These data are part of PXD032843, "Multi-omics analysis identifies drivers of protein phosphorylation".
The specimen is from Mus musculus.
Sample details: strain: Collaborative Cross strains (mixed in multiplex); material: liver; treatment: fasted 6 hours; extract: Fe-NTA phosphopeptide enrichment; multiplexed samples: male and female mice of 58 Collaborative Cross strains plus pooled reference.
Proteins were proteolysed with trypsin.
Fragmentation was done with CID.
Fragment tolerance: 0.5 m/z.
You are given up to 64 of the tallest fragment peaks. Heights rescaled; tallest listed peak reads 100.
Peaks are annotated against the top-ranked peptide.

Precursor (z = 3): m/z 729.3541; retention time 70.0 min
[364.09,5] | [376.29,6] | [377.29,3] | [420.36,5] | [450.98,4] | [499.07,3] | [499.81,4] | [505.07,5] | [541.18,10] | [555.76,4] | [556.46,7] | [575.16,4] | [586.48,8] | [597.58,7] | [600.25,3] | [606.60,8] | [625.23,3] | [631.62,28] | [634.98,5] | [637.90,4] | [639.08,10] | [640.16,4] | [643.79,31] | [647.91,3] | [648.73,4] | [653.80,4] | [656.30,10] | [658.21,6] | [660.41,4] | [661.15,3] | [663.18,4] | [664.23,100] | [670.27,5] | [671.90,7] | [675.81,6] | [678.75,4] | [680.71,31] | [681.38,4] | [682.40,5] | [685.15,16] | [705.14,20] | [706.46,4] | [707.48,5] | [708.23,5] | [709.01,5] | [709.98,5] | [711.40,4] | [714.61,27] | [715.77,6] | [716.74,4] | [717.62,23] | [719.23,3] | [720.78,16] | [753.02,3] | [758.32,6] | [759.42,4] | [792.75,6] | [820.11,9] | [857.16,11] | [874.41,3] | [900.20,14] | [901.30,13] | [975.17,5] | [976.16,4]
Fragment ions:
y(2) +EK[TMT6plex]: 505.07
y(6): 975.17
y(9) 2+ +PLT: 643.79
y(10) 2+ +F: 717.62
b(6): 900.20
b(11) 2+: 714.61
y(4)-H3PO4: 661.15
b(11)-H2O 2+: 705.14
y(5)-NH3 or b(14)-H3PO4 2+: 857.16
Interpretation: [TMT6plex]-AHADEFPLTTDSS[Phospho]EK[TMT6plex] [medium, 65%]; else [TMT6plex]-AHADEFPLTTDS[Phospho]SEK[TMT6plex] [very low, 25%]
Species: Mus musculus